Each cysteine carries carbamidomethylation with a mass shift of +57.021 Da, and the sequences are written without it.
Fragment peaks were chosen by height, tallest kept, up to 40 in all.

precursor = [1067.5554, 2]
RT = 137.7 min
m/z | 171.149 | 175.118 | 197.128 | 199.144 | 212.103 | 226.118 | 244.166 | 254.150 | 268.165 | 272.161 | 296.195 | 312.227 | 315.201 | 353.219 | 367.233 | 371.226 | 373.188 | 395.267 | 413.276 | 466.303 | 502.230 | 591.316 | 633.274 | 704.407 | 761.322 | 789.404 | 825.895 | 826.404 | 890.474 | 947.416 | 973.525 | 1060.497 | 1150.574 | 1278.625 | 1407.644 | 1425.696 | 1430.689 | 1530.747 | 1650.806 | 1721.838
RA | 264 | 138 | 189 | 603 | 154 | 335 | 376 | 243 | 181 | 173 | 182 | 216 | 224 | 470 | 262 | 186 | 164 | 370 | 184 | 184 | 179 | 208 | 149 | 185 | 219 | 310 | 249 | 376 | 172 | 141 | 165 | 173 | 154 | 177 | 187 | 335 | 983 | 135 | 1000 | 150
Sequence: VVITAPQFEMQWLFEAPK
Confidence: confident, 99%
Elemental formula: C102H152N22O26S | Calculated mass: 2133.0969 Da | Error: -0.3 ppm | Explained intensity: 66% | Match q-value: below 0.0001 | Source protein: Lipoprotein (B9G79_17185, A0A1Z3NCJ1) | Measured neutral mass: 2133.096 Da
Annotation: a(2) 171.149, b(2) 199.144, int PQ 226.118, y(2) 244.166, b(3) 312.227, y(3) 315.201, int PQF 373.188, b(4)-18 395.267, b(4) 413.276, b(5)-18 466.303, int PQFE 502.230, y(5) 591.316, int PQFEM 633.274, y(6) 704.407, y(13)(2+) 825.895, y(13)(2+) 13C 826.404, y(7) 890.474, y(10) 1278.625, y(11) 1425.696, b(12) 1430.689, y(13) 1650.806, y(14) 1721.838

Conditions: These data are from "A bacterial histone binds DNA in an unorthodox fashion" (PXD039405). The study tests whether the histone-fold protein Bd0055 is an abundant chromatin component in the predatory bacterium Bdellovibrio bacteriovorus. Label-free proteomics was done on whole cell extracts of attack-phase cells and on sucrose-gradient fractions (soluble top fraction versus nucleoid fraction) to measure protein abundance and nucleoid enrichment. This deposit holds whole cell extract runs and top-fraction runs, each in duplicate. Sample details: organism: Bdellovibrio bacteriovorus; material: cells; extract: whole cell extract; method: Q Exactive, HCD, 120 min gradient. The peptides result from digestion with trypsin. The fragmentation method was HCD.